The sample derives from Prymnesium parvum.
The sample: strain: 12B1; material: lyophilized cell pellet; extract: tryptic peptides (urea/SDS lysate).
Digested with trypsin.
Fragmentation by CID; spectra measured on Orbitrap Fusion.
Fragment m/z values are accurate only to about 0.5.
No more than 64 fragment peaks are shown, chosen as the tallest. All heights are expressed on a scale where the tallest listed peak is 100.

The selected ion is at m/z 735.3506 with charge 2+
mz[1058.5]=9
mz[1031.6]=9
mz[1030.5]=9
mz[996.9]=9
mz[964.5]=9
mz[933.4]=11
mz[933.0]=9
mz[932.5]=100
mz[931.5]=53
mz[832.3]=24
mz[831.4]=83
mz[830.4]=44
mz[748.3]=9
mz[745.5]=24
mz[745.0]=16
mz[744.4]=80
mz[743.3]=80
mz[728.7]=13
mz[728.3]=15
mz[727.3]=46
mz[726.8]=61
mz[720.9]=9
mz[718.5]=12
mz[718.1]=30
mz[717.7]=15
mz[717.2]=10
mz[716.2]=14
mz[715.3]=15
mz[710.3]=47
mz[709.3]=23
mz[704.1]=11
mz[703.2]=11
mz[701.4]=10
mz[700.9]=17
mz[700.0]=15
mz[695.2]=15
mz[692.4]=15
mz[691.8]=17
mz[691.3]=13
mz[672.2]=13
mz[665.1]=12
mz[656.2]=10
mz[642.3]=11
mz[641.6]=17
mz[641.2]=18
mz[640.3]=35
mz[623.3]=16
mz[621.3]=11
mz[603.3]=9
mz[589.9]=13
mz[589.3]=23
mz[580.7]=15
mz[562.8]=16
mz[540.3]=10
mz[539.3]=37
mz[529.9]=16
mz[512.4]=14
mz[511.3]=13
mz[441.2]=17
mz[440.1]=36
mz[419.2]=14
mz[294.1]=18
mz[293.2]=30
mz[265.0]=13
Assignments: 265.0: a_2, 293.2: b_2, 440.1: b_3, 511.3: a_4, 539.3: b_4, 540.3: b_4 13C, 589.3: y_6, 640.3: b_5, 641.2: b_5 13C, 709.3: b_6-H2O, 727.3: b_6, 728.3: b_6 13C, 743.3: y_8, 830.4: y_9, 931.5: y_10, 1030.5: y_11
Best match: YEFVTSPGTGAANR
Match probability: 90%
Runners-up: none
Mods: none
Elemental formula: C64H96N18O22
Calculated monoisotopic mass: 1468.6947 Da
Error: -5.4 ppm
Protein match: F5/8 type C domain-containing protein (AB1Y20_019181, A0AB34JTA6)
Residues: 846-859
Protein's organism: Prymnesium parvum
Measured neutral mass: 1468.687 Da